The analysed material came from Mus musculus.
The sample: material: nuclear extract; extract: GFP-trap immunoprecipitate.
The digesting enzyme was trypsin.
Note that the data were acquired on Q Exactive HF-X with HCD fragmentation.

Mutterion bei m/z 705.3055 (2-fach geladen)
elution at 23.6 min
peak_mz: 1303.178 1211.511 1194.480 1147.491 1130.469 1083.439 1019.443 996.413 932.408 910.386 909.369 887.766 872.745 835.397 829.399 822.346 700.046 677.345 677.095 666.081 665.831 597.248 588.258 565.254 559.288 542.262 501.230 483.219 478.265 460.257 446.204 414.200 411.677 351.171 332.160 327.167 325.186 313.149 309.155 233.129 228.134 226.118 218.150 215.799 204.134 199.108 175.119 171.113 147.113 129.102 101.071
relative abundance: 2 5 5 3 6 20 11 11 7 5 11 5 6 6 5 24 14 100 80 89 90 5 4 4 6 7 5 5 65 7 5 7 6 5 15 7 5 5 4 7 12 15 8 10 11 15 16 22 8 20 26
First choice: TPQSSSPMDQM(ox)GK - 0.75; else TPQSSSPM(ox)DQMGK - 0.25
The peaks do not settle the modification site.
Protein: AT-rich interactive domain-containing protein 1A (Arid1a, A2BH40) | Location: 379-391 | Taxon: Mus musculus
Fragment ions (top candidate): {"101.07": "imm. Q", "129.10": "y1-H2O", "147.11": "y1", "171.11": "a2", "199.11": "b2", "204.13": "y2", "309.16": "b3-H2O", "313.15": "int(PQS)", "327.17": "b3", "351.17": "y3", "411.68": "y7++", "414.20": "b4", "483.22": "b5-H2O", "501.23": "b5", "588.26": "b6", "597.25": "y11-H2O++", "822.35": "y7", "909.37": "y8", "932.41": "y9-CH4SO", "996.41": "y9", "1019.44": "y10-CH4SO", "1083.44": "y10", "1194.48": "y11-NH3", "1211.51": "y11"}